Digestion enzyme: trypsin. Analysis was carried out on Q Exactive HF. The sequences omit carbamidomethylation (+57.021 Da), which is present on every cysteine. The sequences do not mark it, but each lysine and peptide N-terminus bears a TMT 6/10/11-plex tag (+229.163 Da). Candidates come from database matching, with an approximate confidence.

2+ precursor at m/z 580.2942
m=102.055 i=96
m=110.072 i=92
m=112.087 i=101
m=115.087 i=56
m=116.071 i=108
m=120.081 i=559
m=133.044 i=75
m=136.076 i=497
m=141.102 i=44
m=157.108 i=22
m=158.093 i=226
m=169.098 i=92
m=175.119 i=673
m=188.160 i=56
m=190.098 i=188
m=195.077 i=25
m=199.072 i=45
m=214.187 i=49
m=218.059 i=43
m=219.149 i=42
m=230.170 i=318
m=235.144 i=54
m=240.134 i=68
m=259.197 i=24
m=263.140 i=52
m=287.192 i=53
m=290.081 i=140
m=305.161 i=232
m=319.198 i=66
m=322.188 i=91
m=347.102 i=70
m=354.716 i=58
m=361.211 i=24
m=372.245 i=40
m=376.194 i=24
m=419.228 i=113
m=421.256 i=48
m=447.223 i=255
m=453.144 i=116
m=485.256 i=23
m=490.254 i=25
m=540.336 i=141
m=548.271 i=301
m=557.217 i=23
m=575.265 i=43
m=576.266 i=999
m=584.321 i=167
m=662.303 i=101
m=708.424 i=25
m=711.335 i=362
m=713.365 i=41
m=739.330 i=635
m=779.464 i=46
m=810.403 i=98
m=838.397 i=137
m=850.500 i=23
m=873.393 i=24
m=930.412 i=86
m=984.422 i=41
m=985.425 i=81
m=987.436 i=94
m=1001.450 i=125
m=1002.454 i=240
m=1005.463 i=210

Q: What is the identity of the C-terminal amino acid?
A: Arginine, symbol R.

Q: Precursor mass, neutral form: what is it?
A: 1158.574 Da, obtained as 2 × (m/z − 1.00728).

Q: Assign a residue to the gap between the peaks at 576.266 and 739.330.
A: A gap of 163.064 fits tyrosine (Y), residue mass 163.063.

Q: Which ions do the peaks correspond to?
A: y1 = 175.119 | y2 = 322.188 | y3 = 421.256 | y4 = 584.321 | y5 = 713.365 | y6 = 873.393 | b1 = 287.192 | b2 = 447.223 | b3 = 576.266 | b4 = 739.330 | b5 = 838.397 | y1-H2O = 157.108 | y1-NH3 = 158.093 | y2-NH3 = 305.161 | a1 = 259.197 | a2 = 419.228 | a3 = 548.271 | a4 = 711.335 | a5 = 810.403 | YV-CO internal = 235.144 | YV internal = 263.140 | CE internal = 290.081 | CEY internal = 453.144 | Imm-E = 102.055 | Imm-R-NH3 = 112.087 | Imm-F = 120.081 | Imm-C(cam) = 133.044 | Imm-Y = 136.076 | cleaved tag = 230.170

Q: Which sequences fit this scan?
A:
* GCEYVFR: very strong

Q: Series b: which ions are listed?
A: b1, b2, b3, b4 and b5.